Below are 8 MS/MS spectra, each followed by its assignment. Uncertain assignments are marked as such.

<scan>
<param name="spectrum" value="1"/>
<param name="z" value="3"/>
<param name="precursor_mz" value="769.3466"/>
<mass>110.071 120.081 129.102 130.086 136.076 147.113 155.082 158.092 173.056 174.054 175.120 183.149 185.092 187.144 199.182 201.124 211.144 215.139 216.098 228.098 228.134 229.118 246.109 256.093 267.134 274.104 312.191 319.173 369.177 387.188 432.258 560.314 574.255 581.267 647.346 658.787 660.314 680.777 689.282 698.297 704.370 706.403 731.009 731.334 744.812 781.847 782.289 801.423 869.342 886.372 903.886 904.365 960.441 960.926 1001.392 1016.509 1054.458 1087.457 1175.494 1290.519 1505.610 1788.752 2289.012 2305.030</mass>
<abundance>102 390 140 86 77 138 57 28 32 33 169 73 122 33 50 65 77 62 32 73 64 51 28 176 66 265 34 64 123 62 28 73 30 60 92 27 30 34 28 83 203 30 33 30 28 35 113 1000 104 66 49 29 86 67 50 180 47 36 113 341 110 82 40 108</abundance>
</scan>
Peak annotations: 120.081 [Imm-F]; 155.082 [int(PG)]; 158.092 [y_1-NH3]; 173.056 [b_2]; 175.120 [y_1]; 187.144 [int(TL-CO)]; 215.139 [int(TL)]; 216.098 [int(SQ)]; 246.109 [a_3]; 256.093 [b_3-H2O]; 274.104 [b_3]; 319.173 [y_3]; 369.177 [b_4-H2O]; 387.188 [b_4]; 432.258 [y_4]; 560.314 [y_6]; 647.346 [y_7]; 704.370 [y_8]; 731.009 [y_21+++]; 782.289 [b_7]; 801.423 [y_9]; 903.886 [y_17++]; 1016.509 [y_11]; 1175.494 [b_10]; 1290.519 [b_11]; 1505.610 [b_13]; 1788.752 [y_17-H2O]
Top candidate: DGTLIEDFVFDSQPGSGAIGSR plus a calcium ion in place of two protons (+37.947 Da), site not determined (90%)

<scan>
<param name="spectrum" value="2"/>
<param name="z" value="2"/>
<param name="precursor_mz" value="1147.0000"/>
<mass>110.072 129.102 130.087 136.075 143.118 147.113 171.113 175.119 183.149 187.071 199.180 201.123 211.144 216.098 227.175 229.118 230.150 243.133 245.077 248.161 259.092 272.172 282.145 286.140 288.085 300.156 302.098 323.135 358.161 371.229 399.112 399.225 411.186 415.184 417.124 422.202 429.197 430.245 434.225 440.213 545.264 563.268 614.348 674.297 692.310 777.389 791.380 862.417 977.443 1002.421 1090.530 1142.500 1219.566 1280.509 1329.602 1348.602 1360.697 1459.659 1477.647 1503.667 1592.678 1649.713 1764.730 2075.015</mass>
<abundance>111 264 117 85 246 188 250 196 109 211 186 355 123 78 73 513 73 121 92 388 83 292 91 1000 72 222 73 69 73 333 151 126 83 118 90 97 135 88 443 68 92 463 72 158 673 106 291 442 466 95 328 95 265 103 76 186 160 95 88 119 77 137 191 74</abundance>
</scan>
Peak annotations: 129.102 [y_1-H2O]; 130.087 [y_1-NH3]; 143.118 [int(GL-CO)]; 147.113 [y_1]; 171.113 [int(GL)]; 187.071 [int(EG)]; 201.123 [a_2]; 229.118 [b_2]; 230.150 [y_2-H2O]; 243.133 [int(LE)]; 245.077 [int(EN[+0.9840])]; 248.161 [y_2]; 259.092 [int(EE)]; 282.145 [int(EGL-H2O)]; 286.140 [b_3]; 288.085 [int(N[+0.9840]GD)]; 300.156 [int(EGL)]; 302.098 [int(EN[+0.9840]G)]; 358.161 [int(LEN[+0.9840])]; 371.229 [a_4]; 399.225 [b_4]; 415.184 [int(GLEN[+0.9840])]; 417.124 [int(EN[+0.9840]GD)]; 429.197 [int(EGLE)]; 434.225 [y_4]; 563.268 [y_5]; 674.297 [y_6-H2O]; 692.310 [y_6]; 791.380 [y_7]; 862.417 [y_8]; 977.443 [y_9]; 1090.530 [y_10]; 1219.566 [y_11]; 1348.602 [y_12]; 1477.647 [y_13]; 1592.678 [y_14]; 1649.713 [y_15]; 1764.730 [y_16]
Top candidate: VEGLEN[+0.9840]GDEEELDAVEEGETK as its M+1 isotope (90%)
Bonds covered: 18 of 20 | Protein match: Methionine aminopeptidase 2 (LOC126911968, A0A9R0E1T7) | Residues: 13-33 | Species: Spodoptera frugiperda | Residues whose order the peaks leave open: V1-E2, G18-E19

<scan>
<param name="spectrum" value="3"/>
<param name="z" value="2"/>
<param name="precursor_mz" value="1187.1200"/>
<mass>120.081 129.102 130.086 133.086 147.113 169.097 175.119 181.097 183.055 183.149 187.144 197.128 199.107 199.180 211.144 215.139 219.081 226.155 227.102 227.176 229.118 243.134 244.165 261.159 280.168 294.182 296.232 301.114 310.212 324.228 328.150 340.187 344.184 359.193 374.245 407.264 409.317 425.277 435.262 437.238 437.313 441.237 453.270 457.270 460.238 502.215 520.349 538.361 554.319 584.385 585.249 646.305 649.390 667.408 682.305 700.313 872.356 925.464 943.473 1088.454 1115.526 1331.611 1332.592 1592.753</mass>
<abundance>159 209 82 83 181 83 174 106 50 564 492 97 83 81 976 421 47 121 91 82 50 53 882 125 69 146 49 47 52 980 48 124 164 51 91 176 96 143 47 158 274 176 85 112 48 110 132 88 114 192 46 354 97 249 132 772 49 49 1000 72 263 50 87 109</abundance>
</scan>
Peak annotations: 120.081 [Imm-F]; 129.102 [y_1-H2O]; 130.086 [y_1-NH3]; 147.113 [y_1]; 187.144 [a_2]; 197.128 [b_2-H2O]; 215.139 [b_2]; 226.155 [y_2-H2O]; 244.165 [y_2]; 324.228 [int(PII)]; 340.187 [int(LEP)]; 344.184 [b_3]; 359.193 [y_3]; 374.245 [int(IIF)]; 437.313 [int(PIII)]; 441.237 [b_4]; 453.270 [int(LEPI)]; 460.238 [y_4]; 554.319 [b_5]; 584.385 [int(PIIIF)]; 646.305 [y_6]; 649.390 [b_6-H2O]; 667.408 [b_6]; 925.464 [y_9-H2O]; 943.473 [y_9]; 1115.526 [y_11]; 1331.611 [y_13]
Top candidate: TLEPIIIFLTDGDPTVGETDPK as its M+2 isotope (99%)
Bonds covered: 13 of 21 | Residues whose order the peaks leave open: T1-L2, I7-L9, T10-D11, G12-D13, P14-V16, G17-E18

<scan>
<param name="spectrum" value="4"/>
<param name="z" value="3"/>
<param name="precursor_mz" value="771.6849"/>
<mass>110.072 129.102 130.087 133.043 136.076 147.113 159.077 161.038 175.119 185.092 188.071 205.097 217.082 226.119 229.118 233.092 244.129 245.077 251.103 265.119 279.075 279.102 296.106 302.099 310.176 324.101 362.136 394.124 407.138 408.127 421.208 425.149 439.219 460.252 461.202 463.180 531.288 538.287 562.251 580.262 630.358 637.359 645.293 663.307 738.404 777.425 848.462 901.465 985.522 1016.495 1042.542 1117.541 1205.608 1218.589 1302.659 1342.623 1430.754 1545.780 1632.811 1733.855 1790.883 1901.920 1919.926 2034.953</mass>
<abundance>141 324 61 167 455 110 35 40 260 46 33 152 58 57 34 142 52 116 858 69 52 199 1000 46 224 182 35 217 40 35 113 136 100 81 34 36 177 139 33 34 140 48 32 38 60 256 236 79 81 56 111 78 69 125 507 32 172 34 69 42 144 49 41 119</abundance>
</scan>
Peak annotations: 110.072 [Imm-H]; 136.076 [Imm-Y]; 159.077 [int(GT)]; 175.119 [y_1]; 217.082 [int(DE-CO)]; 229.118 [int(ID)]; 244.129 [int(DK)]; 245.077 [int(DE)]; 251.103 [a_2]; 302.099 [int(DEG)]; 394.124 [b_3]; 460.252 [y_4]; 531.288 [y_5]; 630.358 [y_6]; 777.425 [y_7]; 848.462 [y_8]; 985.522 [y_9]; 1042.542 [y_10]; 1205.608 [y_11]; 1302.659 [y_12]; 1430.754 [y_13]; 1545.780 [y_14]; 1632.811 [y_15]; 1733.855 [y_16]; 1790.883 [y_17]; 1901.920 [y_18-H2O]; 1919.926 [y_18]; 2034.953 [y_19]
Top candidate: N[+0.9840]YDEGTSDKPYGHAFVAGIDR (95%)
Bonds covered: 17 of 20 | Residues whose order the peaks leave open: N1-Y2, G18-D20

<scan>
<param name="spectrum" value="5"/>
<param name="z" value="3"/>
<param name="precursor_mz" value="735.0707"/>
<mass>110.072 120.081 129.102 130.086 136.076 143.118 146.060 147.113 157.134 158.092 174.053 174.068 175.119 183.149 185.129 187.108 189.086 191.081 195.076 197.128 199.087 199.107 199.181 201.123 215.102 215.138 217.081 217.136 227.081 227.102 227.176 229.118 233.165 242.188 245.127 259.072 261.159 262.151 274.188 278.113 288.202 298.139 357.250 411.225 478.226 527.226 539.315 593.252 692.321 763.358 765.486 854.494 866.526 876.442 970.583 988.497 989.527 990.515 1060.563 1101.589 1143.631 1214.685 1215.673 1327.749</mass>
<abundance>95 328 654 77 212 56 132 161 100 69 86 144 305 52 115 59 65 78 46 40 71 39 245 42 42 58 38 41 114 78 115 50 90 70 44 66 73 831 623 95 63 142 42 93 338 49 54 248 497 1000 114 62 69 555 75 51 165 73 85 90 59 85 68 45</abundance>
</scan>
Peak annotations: 157.134 [int(AL-CO)]; 158.092 [y_1-NH3]; 175.119 [y_1]; 185.129 [int(AL)]; 187.108 [int(VD-CO)]; 189.086 [int(TS)]; 197.128 [int(LT-H2O)]; 199.107 [int(PE-CO)]; 199.181 [a_2]; 215.102 [int(VD)]; 215.138 [int(LT)]; 217.081 [int(DT)]; 227.102 [int(PE)]; 227.176 [b_2]; 242.188 [int(LK)]; 245.127 [y_2-NH3]; 262.151 [y_2]; 278.113 [int(SW[+3.9949])]; 298.139 [int(PEA)]; 411.225 [int(PEAL)]; 478.226 [y_4]; 593.252 [y_5]; 692.321 [y_6]; 763.358 [y_7]; 765.486 [b_7]; 854.494 [b_16-H2O++]; 866.526 [b_8]; 876.442 [y_8]; 989.527 [y_9]; 1060.563 [y_10]; 1143.631 [b_10]; 1214.685 [b_11]
Top candidate: LLKPEALTSW[+3.9949]ALIAVDTDSR (85%)
Bonds covered: 12 of 19 | Residues whose order the peaks leave open: K3-L7, S9-W10, T17-D18

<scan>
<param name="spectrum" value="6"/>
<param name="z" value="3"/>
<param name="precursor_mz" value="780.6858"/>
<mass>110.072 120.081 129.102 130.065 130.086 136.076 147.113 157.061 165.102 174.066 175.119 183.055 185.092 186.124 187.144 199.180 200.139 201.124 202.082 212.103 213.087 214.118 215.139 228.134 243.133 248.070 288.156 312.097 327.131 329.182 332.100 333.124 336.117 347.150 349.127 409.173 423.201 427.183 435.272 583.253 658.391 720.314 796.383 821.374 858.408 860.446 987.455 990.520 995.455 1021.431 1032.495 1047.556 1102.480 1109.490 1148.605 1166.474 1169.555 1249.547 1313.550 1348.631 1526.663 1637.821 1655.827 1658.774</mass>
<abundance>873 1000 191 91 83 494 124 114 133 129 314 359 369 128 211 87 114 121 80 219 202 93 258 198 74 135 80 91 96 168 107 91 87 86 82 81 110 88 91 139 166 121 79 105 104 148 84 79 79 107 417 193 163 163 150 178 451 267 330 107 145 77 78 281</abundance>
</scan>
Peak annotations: 110.072 [Imm-H]; 120.081 [Imm-F]; 129.102 [y_1-H2O]; 130.086 [y_1-NH3]; 147.113 [y_1]; 185.092 [a_2]; 200.139 [y_2-H2O]; 201.124 [y_2-NH3]; 213.087 [b_2]; 288.156 [int(SVT)]; 327.131 [b_3]; 329.182 [int(TLN)]; 583.253 [y_4]; 720.314 [y_5]; 796.383 [b_8-H2O]; 821.374 [y_6]; 858.408 [y_7-CH4SO]; 987.455 [y_8-CH4SO]; 1102.480 [y_9-CH4SO]; 1166.474 [y_9]; 1249.547 [y_10-CH4SO]; 1313.550 [y_10]; 1526.663 [y_12]
Top candidate: DPNSSVTLNVFDETTHW[+31.9898]M[+15.9949]AK (40%)

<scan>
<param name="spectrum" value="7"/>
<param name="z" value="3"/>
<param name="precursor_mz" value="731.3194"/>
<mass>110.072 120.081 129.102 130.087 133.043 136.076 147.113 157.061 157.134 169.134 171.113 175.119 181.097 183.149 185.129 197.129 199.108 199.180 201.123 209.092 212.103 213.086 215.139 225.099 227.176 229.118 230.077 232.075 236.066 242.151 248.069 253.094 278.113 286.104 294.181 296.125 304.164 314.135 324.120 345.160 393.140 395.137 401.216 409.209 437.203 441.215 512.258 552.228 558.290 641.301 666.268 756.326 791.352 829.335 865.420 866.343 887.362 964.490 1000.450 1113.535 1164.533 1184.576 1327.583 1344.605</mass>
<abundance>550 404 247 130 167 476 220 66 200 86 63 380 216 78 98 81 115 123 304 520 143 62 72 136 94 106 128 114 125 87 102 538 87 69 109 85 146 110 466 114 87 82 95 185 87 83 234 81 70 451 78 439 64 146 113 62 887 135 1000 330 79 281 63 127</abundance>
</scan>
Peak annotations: 110.072 [Imm-H]; 133.043 [Imm-C(cam)]; 136.076 [Imm-Y]; 157.134 [int(AI-CO)]; 175.119 [y_1]; 185.129 [int(AI)]; 199.108 [a_2]; 199.180 [int(II-CO)]; 201.123 [int(DL-CO)]; 209.092 [b_2-H2O]; 213.086 [int(PD)]; 227.176 [int(II)]; 229.118 [int(DL)]; 230.077 [int(DN)]; 232.075 [int(C[+57.0215]A)]; 278.113 [int(NY)]; 304.164 [y_2]; 314.135 [a_3]; 324.120 [b_3-H2O]; 345.160 [int(C[+57.0215]AI)]; 393.140 [int(DNY)]; 395.137 [int(YC[+57.0215]A)]; 437.203 [b_4-H2O]; 441.215 [y_3]; 512.258 [y_4]; 552.228 [b_5-H2O]; 641.301 [y_5]; 666.268 [b_6-H2O]; 756.326 [y_6]; 829.335 [b_7-H2O]; 887.362 [y_7]; 1000.450 [y_8]; 1113.535 [y_9]; 1184.576 [y_10]; 1327.583 [y_11-NH3]; 1344.605 [y_11]
Top candidate: EPDLDNYC[+57.0215]AIIMDEAHER as its M+1 isotope (99%)
Bonds covered: 11 of 17 | Residues whose order the peaks leave open: E1-Y7

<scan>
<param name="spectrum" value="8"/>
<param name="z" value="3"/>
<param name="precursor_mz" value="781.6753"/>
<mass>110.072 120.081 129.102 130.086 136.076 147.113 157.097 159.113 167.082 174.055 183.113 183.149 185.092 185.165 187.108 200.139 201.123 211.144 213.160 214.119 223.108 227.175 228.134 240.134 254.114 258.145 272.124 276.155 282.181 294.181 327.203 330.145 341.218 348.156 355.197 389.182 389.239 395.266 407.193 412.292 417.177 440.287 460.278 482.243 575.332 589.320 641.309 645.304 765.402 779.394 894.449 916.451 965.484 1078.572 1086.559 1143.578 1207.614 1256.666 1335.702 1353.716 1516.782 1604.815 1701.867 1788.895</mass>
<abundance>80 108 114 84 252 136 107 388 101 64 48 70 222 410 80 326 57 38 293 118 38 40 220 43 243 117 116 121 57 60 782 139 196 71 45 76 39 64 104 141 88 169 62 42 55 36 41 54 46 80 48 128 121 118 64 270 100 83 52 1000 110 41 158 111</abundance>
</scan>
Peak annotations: 110.072 [Imm-H]; 120.081 [Imm-F]; 129.102 [y_1-H2O]; 130.086 [y_1-NH3]; 136.076 [Imm-Y]; 147.113 [y_1]; 159.113 [a_2]; 187.108 [b_2]; 294.181 [y_2]; 482.243 [y_4]; 645.304 [y_5]
Top candidate: SVW[+31.9898]FLDHDYLENM[+15.9949]YGMFK (35%)

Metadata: Species in the dataset: Spodoptera frugiperda and Trichoplusia ni. Digestion enzyme: trypsin. Fragments with a clear isotope pattern were recalculated as singly charged ions.